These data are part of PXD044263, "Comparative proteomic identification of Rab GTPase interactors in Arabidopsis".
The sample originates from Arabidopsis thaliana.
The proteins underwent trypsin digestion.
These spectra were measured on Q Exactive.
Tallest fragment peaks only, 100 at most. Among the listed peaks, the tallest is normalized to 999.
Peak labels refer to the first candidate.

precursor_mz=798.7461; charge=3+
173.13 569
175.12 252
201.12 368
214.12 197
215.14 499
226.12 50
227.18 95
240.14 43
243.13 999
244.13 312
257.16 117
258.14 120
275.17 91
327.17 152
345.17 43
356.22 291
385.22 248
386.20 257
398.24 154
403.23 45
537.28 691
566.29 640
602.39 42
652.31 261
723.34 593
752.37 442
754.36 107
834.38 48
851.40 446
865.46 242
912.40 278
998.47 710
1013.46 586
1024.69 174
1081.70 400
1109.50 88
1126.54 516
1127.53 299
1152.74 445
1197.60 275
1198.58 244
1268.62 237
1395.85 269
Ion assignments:
y1+ 175.12
a2+ 215.14
internal LL 227.18
b2+ 243.13
internal DK 244.13
b3+ 356.22
y4+ 537.28
y5+ 652.31
y6+ 723.34
y7-NH3+ 834.38
y7+ 851.40
y8+ 998.47
y9-NH3+ 1109.50
y9+ 1126.54
Candidate sequences:
- IELLVDKTENLQFQADSFQR 90%
Mods: none | Calculated monoisotopic mass: 2393.2227 Da | Precursor error: -2.6 ppm | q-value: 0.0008 | Protein match: Vesicle-associated membrane protein 727 (VAMP727, Q9M376) | Species: Arabidopsis thaliana | Residues whose order the peaks leave open: I1-E2, L4-L11, S17-Q19
Probable co-eluting peptide: TVSGVAGPLVILDKVK/2 at m/z 798.49, with b2+ 201.12, b4+ 345.17, y5+ 602.39, y10+ 1081.70, y11+ 1152.74, y14+ 1395.85